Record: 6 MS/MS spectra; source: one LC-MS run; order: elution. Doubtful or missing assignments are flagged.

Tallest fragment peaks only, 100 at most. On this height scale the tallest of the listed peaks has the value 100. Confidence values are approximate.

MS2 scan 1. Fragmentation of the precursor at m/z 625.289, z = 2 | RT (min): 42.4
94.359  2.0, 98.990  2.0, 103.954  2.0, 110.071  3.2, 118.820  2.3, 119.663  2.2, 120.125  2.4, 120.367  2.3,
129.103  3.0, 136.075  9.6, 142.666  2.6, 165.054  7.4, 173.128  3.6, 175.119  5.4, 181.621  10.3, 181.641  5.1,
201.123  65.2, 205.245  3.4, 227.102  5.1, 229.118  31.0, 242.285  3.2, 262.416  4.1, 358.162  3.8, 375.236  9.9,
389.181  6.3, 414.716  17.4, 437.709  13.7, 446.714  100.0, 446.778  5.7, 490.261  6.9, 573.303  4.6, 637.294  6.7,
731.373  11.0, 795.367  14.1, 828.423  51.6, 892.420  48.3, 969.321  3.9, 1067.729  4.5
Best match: DLEPGTM[Oxidation]DSLR, probability 0.50; alternatively DLEPGTM[Oxidation]DSIR, probability 0.50
Mass alone cannot separate the I and L versions.
Observed mass: 1248.563 Da
Peak annotations, assuming the first:
| m/z | ion |
|---|---|
| 175.119 | y1 |
| 375.236 | y3 |
| 490.261 | y4 |
| 637.294 | y5 |
| 795.367 | y7 |
| 892.420 | y8 |
| 446.714 | y8++ |
| 229.118 | b2 |
| 358.162 | b3 |
| 573.303 | y5-CH4SO |
| 731.373 | y7-CH4SO |
| 389.181 | y7-H2O++ |
| 828.423 | y8-CH4SO |
| 414.716 | y8-CH4SO++ |
| 437.709 | y8-H2O++ |
| 201.123 | a2 |
| 227.102 | int. EP |

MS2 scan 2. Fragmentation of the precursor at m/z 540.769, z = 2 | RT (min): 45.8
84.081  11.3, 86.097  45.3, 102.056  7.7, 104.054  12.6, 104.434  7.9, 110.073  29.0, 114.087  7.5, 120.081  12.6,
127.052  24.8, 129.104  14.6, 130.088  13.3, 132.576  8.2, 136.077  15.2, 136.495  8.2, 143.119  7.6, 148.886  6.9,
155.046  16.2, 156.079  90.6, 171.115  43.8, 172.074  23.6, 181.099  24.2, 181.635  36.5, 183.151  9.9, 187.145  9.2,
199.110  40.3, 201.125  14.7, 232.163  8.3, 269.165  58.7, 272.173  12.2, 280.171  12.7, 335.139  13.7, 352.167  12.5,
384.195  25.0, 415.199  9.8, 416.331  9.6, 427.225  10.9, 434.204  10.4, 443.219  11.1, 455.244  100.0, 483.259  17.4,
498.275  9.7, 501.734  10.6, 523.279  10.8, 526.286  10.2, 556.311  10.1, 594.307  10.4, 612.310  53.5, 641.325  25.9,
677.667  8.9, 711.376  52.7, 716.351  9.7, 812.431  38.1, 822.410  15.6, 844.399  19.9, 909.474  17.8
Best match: GNPTVEVDIH, probability 0.99
Modified residues: none | Bond coverage: 8 of 9 | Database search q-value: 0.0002 | Observed mass: 1079.523 Da
Peak annotations:
| m/z | ion |
|---|---|
| 156.079 | y1 |
| 269.165 | y2 |
| 384.195 | y3 |
| 483.259 | y4 |
| 612.310 | y5 |
| 711.376 | y6 |
| 812.431 | y7 |
| 909.474 | y8 |
| 455.244 | y8++ |
| 172.074 | b2 |
| 594.307 | y5-H2O |
| 155.046 | b2-NH3 |
| 352.167 | b4-H2O |
| 171.115 | int. PT-CO |
| 181.099 | int. PT-H2O |
| 199.110 | int. PT |
| 201.125 | int. TV |
| 427.225 | int. PTVE |
| 443.219 | int. VEVD |
| 641.325 | int. PTVEVD |
| 86.097 | immonium L/I |
| 102.056 | immonium E |
| 110.073 | immonium H |

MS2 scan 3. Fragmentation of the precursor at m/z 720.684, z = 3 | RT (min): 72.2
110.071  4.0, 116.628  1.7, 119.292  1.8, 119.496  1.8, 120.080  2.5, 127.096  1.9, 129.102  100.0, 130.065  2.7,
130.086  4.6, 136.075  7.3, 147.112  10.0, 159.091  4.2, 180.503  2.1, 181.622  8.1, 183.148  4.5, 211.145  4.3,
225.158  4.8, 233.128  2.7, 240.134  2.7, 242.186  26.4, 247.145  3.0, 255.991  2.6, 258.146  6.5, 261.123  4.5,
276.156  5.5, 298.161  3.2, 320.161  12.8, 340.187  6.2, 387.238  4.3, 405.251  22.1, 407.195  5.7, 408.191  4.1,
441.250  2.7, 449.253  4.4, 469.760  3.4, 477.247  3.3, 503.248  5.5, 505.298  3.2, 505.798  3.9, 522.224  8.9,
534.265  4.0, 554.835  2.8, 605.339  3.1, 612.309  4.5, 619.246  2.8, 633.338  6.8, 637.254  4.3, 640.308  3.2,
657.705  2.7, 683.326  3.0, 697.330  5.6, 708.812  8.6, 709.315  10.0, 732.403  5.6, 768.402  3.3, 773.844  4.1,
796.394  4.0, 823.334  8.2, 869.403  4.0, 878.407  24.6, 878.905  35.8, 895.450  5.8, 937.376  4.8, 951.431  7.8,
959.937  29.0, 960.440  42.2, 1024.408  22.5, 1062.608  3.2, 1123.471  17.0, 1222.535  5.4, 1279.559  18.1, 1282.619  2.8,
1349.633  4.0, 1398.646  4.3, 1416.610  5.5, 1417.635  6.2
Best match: LKYPIEHGVVSNWDDMEK, probability 0.99
Modified residues: none | Bond coverage: 14 of 17 | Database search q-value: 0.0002 | Observed mass: 2159.030 Da
Peak annotations:
| m/z | ion |
|---|---|
| 147.112 | y1 |
| 276.156 | y2 |
| 407.195 | y3 |
| 522.224 | y4 |
| 637.254 | y5 |
| 823.334 | y6 |
| 937.376 | y7 |
| 1024.408 | y8 |
| 1123.471 | y9 |
| 1222.535 | y10 |
| 1279.559 | y11 |
| 1416.610 | y12 |
| 708.812 | y12++ |
| 878.407 | y15++ |
| 959.937 | y16++ |
| 242.186 | b2 |
| 405.251 | b3 |
| 441.250 | b7++ |
| 469.760 | b8++ |
| 129.102 | y1-H2O |
| 130.086 | y1-NH3 |
| 258.146 | y2-H2O |
| 619.246 | y5-H2O |
| 869.403 | y15-H2O++ |
| 951.431 | y16-NH3++ |
| 225.158 | b2-NH3 |
| 387.238 | b3-H2O |
| 183.148 | int. PI-CO |
| 211.145 | int. PI |
| 233.128 | int. YP-CO |
| 261.123 | int. YP |
| 340.187 | int. PIE |
| 477.247 | int. PIEH |
| 503.248 | int. YPIE |
| 534.265 | int. PIEHG |
| 633.338 | int. PIEHGV |
| 110.071 | immonium H |
| 136.075 | immonium Y |
| 159.091 | immonium W |
| 709.315 | y12++ iso1 |
| 878.905 | y15++ iso1 |
| 960.440 | y16++ iso1 |

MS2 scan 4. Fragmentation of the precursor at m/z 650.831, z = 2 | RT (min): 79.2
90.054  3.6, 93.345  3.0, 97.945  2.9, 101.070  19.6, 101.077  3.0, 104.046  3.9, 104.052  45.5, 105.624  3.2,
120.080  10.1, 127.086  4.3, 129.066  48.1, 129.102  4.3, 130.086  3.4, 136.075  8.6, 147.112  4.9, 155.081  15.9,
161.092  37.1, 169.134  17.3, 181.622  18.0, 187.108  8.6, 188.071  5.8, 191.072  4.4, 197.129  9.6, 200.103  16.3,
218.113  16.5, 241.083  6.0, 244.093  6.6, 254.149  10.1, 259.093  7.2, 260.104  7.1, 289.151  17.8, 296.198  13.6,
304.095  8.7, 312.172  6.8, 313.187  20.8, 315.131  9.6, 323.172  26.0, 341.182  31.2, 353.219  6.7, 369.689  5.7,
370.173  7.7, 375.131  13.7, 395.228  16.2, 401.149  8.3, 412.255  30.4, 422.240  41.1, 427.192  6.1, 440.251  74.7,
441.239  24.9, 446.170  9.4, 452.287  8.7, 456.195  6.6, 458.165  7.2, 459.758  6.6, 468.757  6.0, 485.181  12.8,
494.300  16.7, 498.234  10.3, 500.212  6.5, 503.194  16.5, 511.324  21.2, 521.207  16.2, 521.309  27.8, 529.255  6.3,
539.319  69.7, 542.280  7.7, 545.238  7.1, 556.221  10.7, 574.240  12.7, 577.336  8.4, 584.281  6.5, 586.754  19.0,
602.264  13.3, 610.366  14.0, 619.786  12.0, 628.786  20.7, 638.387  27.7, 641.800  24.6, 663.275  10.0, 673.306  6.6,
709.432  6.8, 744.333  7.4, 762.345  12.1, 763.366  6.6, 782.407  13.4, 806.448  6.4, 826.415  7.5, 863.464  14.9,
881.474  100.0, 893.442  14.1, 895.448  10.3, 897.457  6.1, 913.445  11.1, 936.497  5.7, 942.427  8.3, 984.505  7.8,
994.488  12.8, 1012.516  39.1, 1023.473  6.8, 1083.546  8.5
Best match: VSGPVVVADGMAGAA, probability 0.98
Modified residues: none | Bond coverage: 10 of 14 | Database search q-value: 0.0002 | Observed mass: 1299.647 Da
Peak annotations:
| m/z | ion |
|---|---|
| 90.054 | y1 |
| 161.092 | y2 |
| 218.113 | y3 |
| 289.151 | y4 |
| 663.275 | y8 |
| 762.345 | y9 |
| 187.108 | b2 |
| 341.182 | b4 |
| 440.251 | b5 |
| 539.319 | b6 |
| 638.387 | b7 |
| 881.474 | b10 |
| 1012.516 | b11 |
| 1083.546 | b12 |
| 200.103 | y3-H2O |
| 744.333 | y9-H2O |
| 323.172 | b4-H2O |
| 422.240 | b5-H2O |
| 521.309 | b6-H2O |
| 806.448 | b9-H2O |
| 863.464 | b10-H2O |
| 313.187 | a4 |
| 412.255 | a5 |
| 511.324 | a6 |
| 101.070 | int. AG-CO |
| 127.086 | int. GP-CO |
| 129.066 | int. AG |
| 155.081 | int. GP |
| 169.134 | int. PV-CO |
| 197.129 | int. PV |
| 244.093 | int. ADG |
| 254.149 | int. GPV |
| 260.104 | int. GMA |
| 296.198 | int. PVV |
| 304.095 | int. DGM |
| 353.219 | int. GPVV |
| 375.131 | int. ADGM |
| 104.052 | immonium M |

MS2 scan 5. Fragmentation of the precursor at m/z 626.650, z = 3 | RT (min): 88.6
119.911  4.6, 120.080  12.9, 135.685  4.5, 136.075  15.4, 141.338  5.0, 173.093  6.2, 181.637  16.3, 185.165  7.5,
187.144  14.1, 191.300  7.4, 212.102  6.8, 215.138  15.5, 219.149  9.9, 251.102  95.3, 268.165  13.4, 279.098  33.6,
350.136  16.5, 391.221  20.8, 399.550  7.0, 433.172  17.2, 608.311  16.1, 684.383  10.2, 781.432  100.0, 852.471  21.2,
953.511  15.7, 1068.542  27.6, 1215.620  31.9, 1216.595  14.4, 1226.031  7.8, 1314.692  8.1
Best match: DYATIVFDTAPTGHTLR, probability 0.99
Modified residues: none | Bond coverage: 9 of 16 | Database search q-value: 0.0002 | Observed mass: 1876.928 Da
Peak annotations:
| m/z | ion |
|---|---|
| 684.383 | y6 |
| 781.432 | y7 |
| 391.221 | y7++ |
| 852.471 | y8 |
| 953.511 | y9 |
| 1068.542 | y10 |
| 1215.620 | y11 |
| 608.311 | y11++ |
| 1314.692 | y12 |
| 279.098 | b2 |
| 350.136 | b3 |
| 433.172 | b4-H2O |
| 251.102 | a2 |
| 173.093 | int. AT |
| 187.144 | int. TI-CO |
| 215.138 | int. TI |
| 120.080 | immonium F |
| 136.075 | immonium Y |

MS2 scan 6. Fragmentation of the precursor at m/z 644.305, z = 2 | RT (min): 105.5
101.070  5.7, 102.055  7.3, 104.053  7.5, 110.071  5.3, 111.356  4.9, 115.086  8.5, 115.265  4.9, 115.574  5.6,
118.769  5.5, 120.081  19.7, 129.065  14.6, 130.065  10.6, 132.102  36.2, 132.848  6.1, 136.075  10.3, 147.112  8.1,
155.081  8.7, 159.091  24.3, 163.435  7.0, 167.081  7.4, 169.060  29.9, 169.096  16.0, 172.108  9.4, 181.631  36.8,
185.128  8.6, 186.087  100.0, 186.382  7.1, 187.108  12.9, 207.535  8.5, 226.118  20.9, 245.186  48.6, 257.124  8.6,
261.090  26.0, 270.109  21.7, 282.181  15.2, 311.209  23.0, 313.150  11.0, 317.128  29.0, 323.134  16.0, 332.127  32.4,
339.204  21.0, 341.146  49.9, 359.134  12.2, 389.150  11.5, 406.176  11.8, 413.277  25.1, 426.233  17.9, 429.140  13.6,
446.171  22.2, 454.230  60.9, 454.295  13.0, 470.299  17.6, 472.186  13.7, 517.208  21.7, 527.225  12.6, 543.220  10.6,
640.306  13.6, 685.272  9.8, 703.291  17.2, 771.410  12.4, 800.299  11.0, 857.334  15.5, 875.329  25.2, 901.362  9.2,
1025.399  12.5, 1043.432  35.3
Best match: GQMEAWDGPALL, probability 0.99
Modified residues: none | Bond coverage: 9 of 11 | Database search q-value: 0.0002 | Observed mass: 1286.595 Da
Peak annotations:
| m/z | ion |
|---|---|
| 132.102 | y1 |
| 245.186 | y2 |
| 413.277 | y4 |
| 470.299 | y5 |
| 771.410 | y7 |
| 186.087 | b2 |
| 317.128 | b3 |
| 446.171 | b4 |
| 517.208 | b5 |
| 703.291 | b6 |
| 875.329 | b8 |
| 1043.432 | b10 |
| 169.060 | b2-NH3 |
| 429.140 | b4-NH3 |
| 685.272 | b6-H2O |
| 800.299 | b7-H2O |
| 857.334 | b8-H2O |
| 155.081 | int. GP |
| 169.096 | int. PA |
| 185.128 | int. AL |
| 226.118 | int. GPA |
| 261.090 | int. ME |
| 270.109 | int. DGP |
| 282.181 | int. PAL |
| 332.127 | int. MEA |
| 339.204 | int. GPAL |
| 341.146 | int. DGPA |
| 359.134 | int. WDG |
| 389.150 | int. QME |
| 101.070 | immonium Q |
| 102.055 | immonium E |
| 104.053 | immonium M |
| 159.091 | immonium W |

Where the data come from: This sample is of Arabidopsis thaliana origin. Immunoprecipitation of tagged DCS proteins, on-bead Lys-C/trypsin digestion, StageTip cleanup; Easy-nLC 1200 with a 35 cm C18 column, 75 min gradient; Orbitrap Eclipse DDA with HCD fragmentation and ion-trap MS2. Experimental condition: genotype: DCS2 overexpression (YFP tag); treatment: immunoprecipitation bait DCS2 (YFP tag). Digestion: trypsin. Ion dissociation was performed by HCD.